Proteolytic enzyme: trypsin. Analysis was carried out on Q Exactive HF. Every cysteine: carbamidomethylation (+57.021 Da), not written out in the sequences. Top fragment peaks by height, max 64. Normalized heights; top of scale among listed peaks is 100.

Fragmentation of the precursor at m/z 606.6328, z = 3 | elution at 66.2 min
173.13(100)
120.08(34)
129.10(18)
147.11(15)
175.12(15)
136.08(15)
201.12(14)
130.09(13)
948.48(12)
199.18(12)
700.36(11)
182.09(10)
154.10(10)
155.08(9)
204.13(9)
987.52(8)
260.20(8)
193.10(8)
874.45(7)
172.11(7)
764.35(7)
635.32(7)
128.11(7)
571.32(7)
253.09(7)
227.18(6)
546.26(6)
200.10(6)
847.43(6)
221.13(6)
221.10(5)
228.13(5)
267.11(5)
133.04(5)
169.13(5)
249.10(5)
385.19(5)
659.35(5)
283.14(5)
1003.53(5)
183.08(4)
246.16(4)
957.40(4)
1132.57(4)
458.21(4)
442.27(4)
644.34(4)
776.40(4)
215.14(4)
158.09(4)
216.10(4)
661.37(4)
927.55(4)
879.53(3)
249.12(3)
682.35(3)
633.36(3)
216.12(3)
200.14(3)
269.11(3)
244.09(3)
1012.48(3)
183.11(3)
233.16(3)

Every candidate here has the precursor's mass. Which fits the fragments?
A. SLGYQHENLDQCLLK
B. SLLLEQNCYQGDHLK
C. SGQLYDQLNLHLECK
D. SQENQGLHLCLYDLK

A - SLGYQHENLDQCLLK.

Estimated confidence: near certain
Annotated peaks:
| m/z | ion |
|---|---|
| 129.10 | y1-H2O |
| 130.09 | y1-NH3 |
| 133.04 | C(cam) immonium |
| 136.08 | Y immonium |
| 147.11 | y1 |
| 173.13 | a2 |
| 183.11 | b2-H2O |
| 201.12 | b2 |
| 260.20 | y2 |
| 635.32 | y10 2+ |
| 644.34 | y5-NH3 |
| 661.37 | y5 |
| 776.40 | y6 |
| 1003.53 | y8 |
| 1132.57 | y9 |